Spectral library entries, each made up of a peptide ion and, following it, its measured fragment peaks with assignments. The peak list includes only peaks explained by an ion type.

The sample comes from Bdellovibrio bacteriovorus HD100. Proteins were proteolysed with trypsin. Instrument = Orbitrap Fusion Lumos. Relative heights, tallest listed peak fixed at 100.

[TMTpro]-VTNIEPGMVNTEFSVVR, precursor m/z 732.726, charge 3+
155.081 16 int. PG
175.118 6 y_1
216.096 3 int. TN
274.185 4 y_2
286.121 18 int. PGM
305.213 3 cleaved tag
376.288 5 a_1
385.189 6 int. PGMV
404.282 27 b_1
460.288 6 y_4
487.318 6 b_2-H2O
505.330 13 b_2
591.380 6 a_3
601.360 5 b_3-H2O
607.355 17 y_5
619.372 100 b_3
659.329 2 y_12-H2O++
668.338 11 y_12++
736.397 13 y_6
819.429 2 y_7-H2O
833.506 6 a_5
837.443 18 y_7
844.463 2 b_5-NH3
861.498 50 b_5
934.465 10 y_8-NH3
951.487 44 y_8
1015.570 6 b_7
1032.535 2 y_9-H2O
1050.555 25 y_9
1146.603 3 b_8
1181.592 8 y_10
1238.616 15 y_11
1317.647 4 y_12-H2O
1318.650 5 y_12-NH3
1335.668 54 y_12
Reliability: high

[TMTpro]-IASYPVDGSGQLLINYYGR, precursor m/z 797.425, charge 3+
136.075 18 Imm-Y
232.140 8 y_2
278.113 7 int. NY
299.171 5 int. GQL
305.214 14 cleaved tag
312.155 20 int. PVD
369.176 5 int. PVDG
378.176 7 y_3-NH3
390.303 5 a_1
395.203 9 y_3
418.298 29 b_1
489.336 16 b_2
548.372 6 a_3
558.264 12 y_4
558.356 20 b_3-H2O
576.366 41 b_3
655.286 6 y_5-NH3
672.308 31 y_5
711.433 18 a_4
721.418 23 b_4-H2O
739.429 100 b_4
785.390 36 y_6
898.475 42 y_7
935.552 19 b_6
1011.559 18 y_8
1050.578 13 b_7
1139.613 4 y_9
1196.638 10 y_10
1197.635 11 y_10 13C
1283.674 4 y_11
1340.695 8 y_12
1341.698 8 y_12 13C
1455.722 12 y_13
Reliability: high

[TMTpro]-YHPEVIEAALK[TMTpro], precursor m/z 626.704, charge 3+
227.102 15 int. PE
243.134 2 int. IE
303.172 12 b_2++
305.215 3 cleaved tag
314.171 1 int. IEA
326.171 15 int. PEV
351.698 3 b_3++
416.219 100 b_4++
451.320 32 y_1
465.753 61 b_5++
468.277 17 b_1
522.296 15 b_6++
564.404 23 y_2
568.297 2 int. PEVIE
577.342 13 a_2
586.817 22 b_7++
605.336 56 b_2
622.335 12 b_8++
635.441 23 y_3
639.336 1 int. PEVIEA
657.856 2 b_9++
706.478 19 y_4
803.436 1 a_4
817.511 4 y_5-H2O
831.429 6 b_4
835.519 16 y_5
902.504 2 a_5
930.496 4 b_5
948.603 7 y_6
1047.673 2 y_7
1273.762 1 y_9
Reliability: high

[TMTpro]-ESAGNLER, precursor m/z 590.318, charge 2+
175.119 83 y_1
287.134 11 y_2-NH3
304.161 9 y_2
305.215 5 cleaved tag
330.139 6 int. SAGN
400.218 7 y_3-NH3
406.261 9 a_1
414.198 4 int. GNLE
417.244 12 y_3
434.257 29 b_1
514.260 16 y_4-NH3
521.290 18 b_2
564.329 7 a_3
581.309 18 precursor-H2O++
588.307 9 y_5
592.326 24 b_3
649.347 31 b_4
659.346 14 y_6
728.372 5 y_7-H2O
729.350 9 y_7-NH3
735.394 8 a_5
746.378 77 y_7
763.389 100 b_5
848.483 8 a_6
876.477 24 b_6
988.481 5 b_7-NH3
Reliability: high

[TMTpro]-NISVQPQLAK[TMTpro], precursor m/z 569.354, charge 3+
198.123 8 int. QP-CO
226.118 48 int. QP
228.134 4 int. VQ
242.150 2 int. QL
261.682 3 y_2++
305.214 8 cleaved tag
339.203 17 int. PQL
419.258 38 b_1
422.267 11 y_5-NH3++
430.780 17 y_5++
451.321 56 y_1
504.348 10 a_2
522.358 100 y_2
532.342 43 b_2
601.364 54 b_3-H2O
619.374 85 b_3
635.442 71 y_3
690.447 14 a_4
700.431 21 b_4-H2O
718.443 56 b_4
746.473 14 y_4-NH3
763.498 9 y_4
818.506 10 a_5
829.478 4 b_5-NH3
846.501 61 b_5
860.553 43 y_5
1054.588 3 b_7-NH3
1071.616 2 b_7
Reliability: high